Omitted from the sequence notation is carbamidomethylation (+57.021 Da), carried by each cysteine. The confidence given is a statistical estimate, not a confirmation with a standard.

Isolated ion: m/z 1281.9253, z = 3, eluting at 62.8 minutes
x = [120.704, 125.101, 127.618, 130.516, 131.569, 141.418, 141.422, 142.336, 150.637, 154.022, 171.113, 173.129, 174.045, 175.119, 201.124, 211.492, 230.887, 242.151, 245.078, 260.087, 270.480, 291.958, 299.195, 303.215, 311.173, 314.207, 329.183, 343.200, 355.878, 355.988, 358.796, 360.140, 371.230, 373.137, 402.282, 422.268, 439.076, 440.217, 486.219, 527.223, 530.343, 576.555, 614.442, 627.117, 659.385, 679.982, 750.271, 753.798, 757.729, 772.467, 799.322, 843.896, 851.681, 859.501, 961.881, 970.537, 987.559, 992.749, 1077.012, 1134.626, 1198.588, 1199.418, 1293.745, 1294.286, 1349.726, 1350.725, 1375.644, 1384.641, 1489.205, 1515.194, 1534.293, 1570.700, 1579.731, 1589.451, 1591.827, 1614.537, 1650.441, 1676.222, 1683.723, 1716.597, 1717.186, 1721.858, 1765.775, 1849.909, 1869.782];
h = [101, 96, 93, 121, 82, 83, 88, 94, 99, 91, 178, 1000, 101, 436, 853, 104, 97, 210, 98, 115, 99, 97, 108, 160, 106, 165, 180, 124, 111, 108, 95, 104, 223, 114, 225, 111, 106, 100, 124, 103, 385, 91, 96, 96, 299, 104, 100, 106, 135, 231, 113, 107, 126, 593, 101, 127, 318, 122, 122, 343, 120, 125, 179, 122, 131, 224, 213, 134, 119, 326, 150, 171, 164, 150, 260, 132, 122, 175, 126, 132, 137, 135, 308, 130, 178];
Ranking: {"SIIGAEDEDFENELETN[Deamidated]SEEQNSQFQSLEQVKR": "55%", "SIIGAEDEDFENELETNSEEQN[Deamidated]SQFQSLEQVKR": "15%", "SIIGAEDEDFENELETNSEEQNSQFQSLEQVKR isolated at M+1": "5%", "SIIGAEDEDFEN[Deamidated]ELETNSEEQNSQFQSLEQVKR": "5%"}
Protein match: Rho guanine nucleotide exchange factor 1 (ARHGEF1, Q92888) | Position in protein: 22-54 | Protein's organism: Homo sapiens
Peak labels under the best match: 175.12 y1, 303.22 y2, 402.28 y3, 530.34 y4, 659.39 y5, 772.47 y6, 859.50 y7, 987.56 y8, 1134.63 y9, 1349.73 y11, 1591.83 y13, 1849.91 y15, 1077.01 y18++, 1515.19 y25++, 1765.78 y30++, 201.12 b2, 314.21 b3, 371.23 b4, 970.54 y8-NH3, 1570.70 y26-H2O++, 173.13 a2, 171.11 internal IG, 242.15 internal IGA, 245.08 internal ED, 311.17 internal QSL-H2O, 329.18 internal QSL, 373.14 internal ENE, 486.22 internal ENEL

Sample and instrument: Sample species: Homo sapiens. Experimental condition: clinical group: histologically normal; time: adult; material: natural killer cells; extract: basic reversed-phase peptide fractionation; method: basic reversed-phase fractionation, LTQ Orbitrap Elite; fraction: 20. The fragments were produced by HCD.